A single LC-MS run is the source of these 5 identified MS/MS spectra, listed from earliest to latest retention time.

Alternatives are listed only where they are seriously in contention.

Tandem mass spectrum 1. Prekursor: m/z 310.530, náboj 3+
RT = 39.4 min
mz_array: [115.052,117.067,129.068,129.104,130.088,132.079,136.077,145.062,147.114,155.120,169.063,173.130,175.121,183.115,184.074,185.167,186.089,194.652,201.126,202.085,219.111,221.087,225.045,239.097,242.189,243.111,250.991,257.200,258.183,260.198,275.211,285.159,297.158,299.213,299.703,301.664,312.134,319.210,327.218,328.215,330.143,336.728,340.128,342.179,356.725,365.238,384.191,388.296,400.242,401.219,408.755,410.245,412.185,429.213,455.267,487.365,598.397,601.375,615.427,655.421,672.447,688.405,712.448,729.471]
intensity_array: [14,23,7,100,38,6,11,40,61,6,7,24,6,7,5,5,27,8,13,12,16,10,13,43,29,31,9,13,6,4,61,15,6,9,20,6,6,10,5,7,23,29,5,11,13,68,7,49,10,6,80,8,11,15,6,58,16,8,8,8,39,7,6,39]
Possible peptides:
* LSGGQVLKK | fairly confident
Modified residues: none
Peak annotations: 129.104 (y1-H2O), 408.755 (y8²⁺), 365.238 (y7²⁺), 147.114 (y1), 275.211 (y2), 487.365 (y4), 388.296 (y3), 145.062 (internal SG), 672.447 (y6), 729.471 (y7), 130.088 (y1-NH3), 243.111 (internal GGQ), 242.189 (internal LK), 336.728 (y6²⁺), 186.089 (internal GQ), 173.130 (a2), 330.143 (internal SGGQ), 117.067 (internal SG-CO), 299.703 (y5-NH3²⁺), 598.397 (y5-NH3), 285.159 (internal GQV), 115.052 (internal GG), 257.200 (y2-H2O), 201.126 (b2), 356.725 (y7-NH3²⁺), 202.085 (internal SGG), 342.179 (internal GGQV), 400.242 (y8-NH3²⁺), 615.427 (y5), 655.421 (y6-NH3), 194.652 (y3²⁺), 328.215 (y6-NH3²⁺), 183.115 (b2-H2O), 712.448 (y7-NH3), 297.158 (b4-H2O), 258.183 (y2-NH3), 184.074 (internal SGG-H2O)

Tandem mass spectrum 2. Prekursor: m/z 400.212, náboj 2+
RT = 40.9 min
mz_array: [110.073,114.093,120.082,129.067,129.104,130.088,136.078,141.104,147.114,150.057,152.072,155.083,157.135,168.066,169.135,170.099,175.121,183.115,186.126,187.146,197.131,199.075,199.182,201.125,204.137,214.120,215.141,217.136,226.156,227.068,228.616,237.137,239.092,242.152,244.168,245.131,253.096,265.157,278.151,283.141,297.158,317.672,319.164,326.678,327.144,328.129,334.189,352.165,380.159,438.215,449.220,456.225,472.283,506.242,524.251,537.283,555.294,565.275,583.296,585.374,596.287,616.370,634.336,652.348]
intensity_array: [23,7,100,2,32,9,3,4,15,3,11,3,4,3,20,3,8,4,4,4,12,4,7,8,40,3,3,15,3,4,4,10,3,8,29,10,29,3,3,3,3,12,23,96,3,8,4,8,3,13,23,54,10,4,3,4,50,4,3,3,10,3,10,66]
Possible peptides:
* FPVHDGK | confident
Modified residues: none | Protein: Heme oxygenase 2 (HMOX2, P30519)
Peak annotations: 120.082 (imm. F), 326.678 (y6²⁺), 652.348 (y6), 456.225 (y4), 555.294 (y5), 204.137 (y2), 129.104 (y1-H2O), 253.096 (internal HD), 110.073 (imm. H), 449.220 (internal PVHD), 319.164 (y3), 169.135 (internal PV-CO), 217.136 (a2), 147.114 (y1), 438.215 (y4-H2O), 197.131 (internal PV), 317.672 (y6-H2O²⁺), 245.131 (b2), 634.336 (y6-H2O), 237.137 (internal VH), 596.287 (b5), 130.088 (y1-NH3), 352.165 (internal VHD), 186.126 (y2-H2O), 334.189 (internal PVH), 506.242 (internal PVHDG), 228.616 (y4²⁺), 537.283 (y5-H2O), 278.151 (y5²⁺)

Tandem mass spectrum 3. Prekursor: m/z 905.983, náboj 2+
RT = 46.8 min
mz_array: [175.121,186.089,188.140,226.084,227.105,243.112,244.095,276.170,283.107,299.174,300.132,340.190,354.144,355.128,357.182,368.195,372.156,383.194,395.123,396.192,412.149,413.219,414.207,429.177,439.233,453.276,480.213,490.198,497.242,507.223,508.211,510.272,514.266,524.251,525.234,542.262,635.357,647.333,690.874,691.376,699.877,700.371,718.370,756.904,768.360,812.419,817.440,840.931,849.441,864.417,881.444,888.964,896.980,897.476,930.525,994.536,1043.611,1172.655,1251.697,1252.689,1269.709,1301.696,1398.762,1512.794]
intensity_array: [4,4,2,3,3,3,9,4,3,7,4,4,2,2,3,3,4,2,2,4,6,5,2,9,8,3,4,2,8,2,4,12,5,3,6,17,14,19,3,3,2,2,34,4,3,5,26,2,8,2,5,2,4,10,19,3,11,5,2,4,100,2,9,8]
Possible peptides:
* IGQNEPELLVAHAYTR | confident
Modified residues: none | Protein: Heme oxygenase 2 (HMOX2, P30519)
Peak annotations: 1269.709 (y11), 718.370 (y6), 817.440 (y7), 930.525 (y8), 647.333 (y5), 542.262 (b5), 635.357 (y11²⁺), 510.272 (y4), 1043.611 (y9), 897.476 (p-NH3²⁺), 1398.762 (y12), 244.095 (internal NE), 429.177 (internal GQNE), 849.441 (y15²⁺), 439.233 (y3), 1512.794 (y13), 299.174 (b3), 525.234 (b5-NH3), 1172.655 (y10), 514.266 (a5), 413.219 (b4), 812.419 (y14-NH3²⁺), 881.444 (b8), 300.132 (internal GQN), 756.904 (y13²⁺), 175.121 (y1), 896.980 (p-H2O²⁺), 186.089 (internal GQ), 1252.689 (y11-NH3), 340.190 (internal PEL), 372.156 (internal QNE), 396.192 (b4-NH3), 276.170 (y2), 227.105 (internal EP), 226.084 (internal NE-H2O), 768.360 (b7), 243.112 (internal QN), 453.276 (internal PELL), 994.536 (b9), 524.251 (b5-H2O), 691.376 (y12-H2O²⁺+i), 690.874 (y12-H2O²⁺), 864.417 (b8-NH3), 840.931 (y15-NH3²⁺), 1301.696 (b12), 1251.697 (y11-H2O), 699.877 (y12²⁺), 354.144 (internal QNE-H2O)

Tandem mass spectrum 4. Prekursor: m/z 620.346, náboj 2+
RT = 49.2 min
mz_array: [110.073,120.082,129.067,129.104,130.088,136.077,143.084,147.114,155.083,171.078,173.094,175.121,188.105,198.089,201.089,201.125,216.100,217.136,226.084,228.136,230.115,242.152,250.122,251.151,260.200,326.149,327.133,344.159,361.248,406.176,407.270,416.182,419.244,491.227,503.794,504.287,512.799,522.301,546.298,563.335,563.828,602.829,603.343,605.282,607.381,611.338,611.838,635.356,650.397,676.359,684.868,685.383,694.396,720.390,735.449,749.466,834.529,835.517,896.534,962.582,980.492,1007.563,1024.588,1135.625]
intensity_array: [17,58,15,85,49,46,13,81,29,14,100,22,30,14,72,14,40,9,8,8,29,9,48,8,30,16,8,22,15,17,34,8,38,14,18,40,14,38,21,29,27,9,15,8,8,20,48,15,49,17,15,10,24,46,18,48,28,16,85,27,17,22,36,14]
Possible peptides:
* NTQFVKDFLK | confident
Modified residues: none | Protein: Heme oxygenase 2 (HMOX2, P30519)
Peak annotations: 896.534 (y7), 129.104 (y1-H2O), 147.114 (y1), 120.082 (imm. F), 130.088 (y1-NH3), 650.397 (y5), 611.838 (p-NH3²⁺), 749.466 (y6), 504.287 (y4-H2O), 216.100 (b2), 522.301 (y4), 1024.588 (y8), 407.270 (y3), 260.200 (y2), 188.105 (a2), 230.115 (internal TQ), 344.159 (b3), 1007.563 (y8-NH3), 611.338 (p-H2O²⁺), 503.794 (y8-H2O²⁺), 980.492 (b8), 326.149 (b3-H2O), 198.089 (b2-H2O), 491.227 (b4), 512.799 (y8²⁺), 327.133 (b3-NH3)

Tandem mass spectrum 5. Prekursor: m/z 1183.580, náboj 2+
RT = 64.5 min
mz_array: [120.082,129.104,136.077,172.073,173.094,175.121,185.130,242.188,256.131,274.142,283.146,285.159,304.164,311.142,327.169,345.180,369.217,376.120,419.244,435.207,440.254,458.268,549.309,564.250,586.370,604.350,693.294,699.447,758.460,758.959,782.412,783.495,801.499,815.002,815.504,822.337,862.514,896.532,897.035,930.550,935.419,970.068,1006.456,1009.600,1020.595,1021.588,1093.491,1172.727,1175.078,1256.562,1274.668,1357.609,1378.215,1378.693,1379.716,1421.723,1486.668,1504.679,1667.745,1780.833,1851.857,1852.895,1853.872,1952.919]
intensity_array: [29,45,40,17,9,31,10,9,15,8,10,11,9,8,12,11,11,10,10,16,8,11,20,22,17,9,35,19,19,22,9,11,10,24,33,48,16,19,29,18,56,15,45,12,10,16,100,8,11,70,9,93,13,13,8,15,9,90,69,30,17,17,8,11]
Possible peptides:
* KLATTALYFTYSALEEEMER | fairly confident
Modified residues: none | Protein: Heme oxygenase 2 (HMOX2, P30519)
Peak annotations: 1093.491 (y9), 1357.609 (y11), 1504.679 (y12), 1256.562 (y10), 1667.745 (y13), 935.419 (y7), 822.337 (y6), 1006.456 (y8), 136.077 (imm. Y), 693.294 (y5), 175.121 (y1), 1780.833 (y14), 120.082 (imm. F), 564.250 (y4), 699.447 (b7), 1851.857 (y15), 586.370 (b6), 435.207 (y3), 862.514 (b8), 256.131 (internal ATT-H2O), 345.180 (internal ATTA), 1952.919 (y16), 1175.078 (p-NH3²⁺), 283.146 (internal YF-CO), 185.130 (internal LA), 173.094 (internal AT), 304.164 (y2), 1486.668 (y12-H2O), 242.188 (b2), 274.142 (internal ATT), 311.142 (internal YF)

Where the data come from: The sample under study is from Homo sapiens. Fragmentation: HCD.